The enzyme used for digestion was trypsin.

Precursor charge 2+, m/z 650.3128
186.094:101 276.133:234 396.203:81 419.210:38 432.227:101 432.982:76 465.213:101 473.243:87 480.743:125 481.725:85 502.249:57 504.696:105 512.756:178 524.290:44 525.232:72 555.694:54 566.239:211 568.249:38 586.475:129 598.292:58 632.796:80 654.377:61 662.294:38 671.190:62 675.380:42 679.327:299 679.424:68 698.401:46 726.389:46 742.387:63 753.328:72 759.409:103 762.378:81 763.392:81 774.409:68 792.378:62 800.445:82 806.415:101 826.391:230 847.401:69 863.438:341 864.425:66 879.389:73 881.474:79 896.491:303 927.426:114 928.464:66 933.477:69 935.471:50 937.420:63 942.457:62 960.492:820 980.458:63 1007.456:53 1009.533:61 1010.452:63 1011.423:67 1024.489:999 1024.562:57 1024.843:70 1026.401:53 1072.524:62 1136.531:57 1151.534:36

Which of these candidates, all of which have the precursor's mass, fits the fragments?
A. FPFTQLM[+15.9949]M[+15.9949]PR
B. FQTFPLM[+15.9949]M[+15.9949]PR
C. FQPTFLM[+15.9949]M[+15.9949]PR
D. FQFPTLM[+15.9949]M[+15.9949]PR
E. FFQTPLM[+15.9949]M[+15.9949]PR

FQPTFLM[+15.9949]M[+15.9949]PR, labeled C. b and y ions with a match: 3 for A, 6 for B, 8 for C, 6 for D and 3 for E.

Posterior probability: 0.99
Marked peaks: {"y3": 419.210, "y4": 566.239, "y5": 679.327, "y6": 826.391, "y7": 927.426, "y8": 1024.489, "y8(2+)": 512.756, "b2": 276.133, "y5-NH3": 662.294, "y7-CH4SO": 863.438, "y8-CH4SO": 960.492, "y8-NH3": 1007.456, "b8-H2O": 1010.452, "b8-NH3": 1011.423, "PTFLM[+15.9949]M[+15.9949] internal": 753.328}